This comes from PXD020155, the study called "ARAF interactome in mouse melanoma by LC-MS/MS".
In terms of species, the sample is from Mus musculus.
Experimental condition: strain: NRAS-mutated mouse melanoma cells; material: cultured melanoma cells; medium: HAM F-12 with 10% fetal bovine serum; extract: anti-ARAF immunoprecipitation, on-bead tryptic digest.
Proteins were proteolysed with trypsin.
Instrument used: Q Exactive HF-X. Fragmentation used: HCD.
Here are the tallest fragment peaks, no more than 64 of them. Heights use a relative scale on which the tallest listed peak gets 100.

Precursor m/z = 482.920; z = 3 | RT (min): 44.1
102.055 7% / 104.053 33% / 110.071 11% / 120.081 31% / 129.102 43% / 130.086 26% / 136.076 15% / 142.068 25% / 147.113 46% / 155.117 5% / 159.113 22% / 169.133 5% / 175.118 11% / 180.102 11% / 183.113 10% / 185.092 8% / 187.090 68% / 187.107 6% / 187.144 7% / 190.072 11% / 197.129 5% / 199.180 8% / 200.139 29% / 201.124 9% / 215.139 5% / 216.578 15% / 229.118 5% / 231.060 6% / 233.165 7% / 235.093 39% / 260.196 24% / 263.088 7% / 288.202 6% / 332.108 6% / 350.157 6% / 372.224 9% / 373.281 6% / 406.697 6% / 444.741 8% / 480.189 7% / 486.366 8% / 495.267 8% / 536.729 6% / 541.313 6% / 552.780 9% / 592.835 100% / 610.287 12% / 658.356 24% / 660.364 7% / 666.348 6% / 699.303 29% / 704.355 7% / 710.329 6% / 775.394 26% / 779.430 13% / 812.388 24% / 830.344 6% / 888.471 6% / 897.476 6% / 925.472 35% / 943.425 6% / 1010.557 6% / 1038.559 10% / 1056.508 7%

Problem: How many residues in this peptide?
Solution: Peptide length = 13 residues.

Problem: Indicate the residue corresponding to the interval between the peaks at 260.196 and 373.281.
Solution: Gap of 113.085 observed, consistent with residue mass 113.084 for leucine or isoleucine (L/I).

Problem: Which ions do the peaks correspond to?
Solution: 102.06 immonium E | 104.05 immonium M | 129.10 y_1-H2O | 130.09 y_1-NH3 | 147.11 y_1 | 187.14 y_3++ | 235.09 a_2 | 260.20 y_2 | 263.09 b_2 | 373.28 y_3 | 486.37 y_4 | 592.84 y_11++ | 658.36 y_12++

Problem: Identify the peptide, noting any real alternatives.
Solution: MMPRGEGSDILIK
Match confidence: secure, 99%

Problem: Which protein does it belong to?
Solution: BC005685 protein (BC005685, Q99J11), residues 253 to 265.

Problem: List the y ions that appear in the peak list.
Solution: y1, y2, y3, y4, y11 and y12.

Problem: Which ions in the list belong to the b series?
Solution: b2.

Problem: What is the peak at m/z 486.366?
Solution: m/z 486.366 corresponds to y_4, i.e. the last 4 residues (ILIK), charge 1+.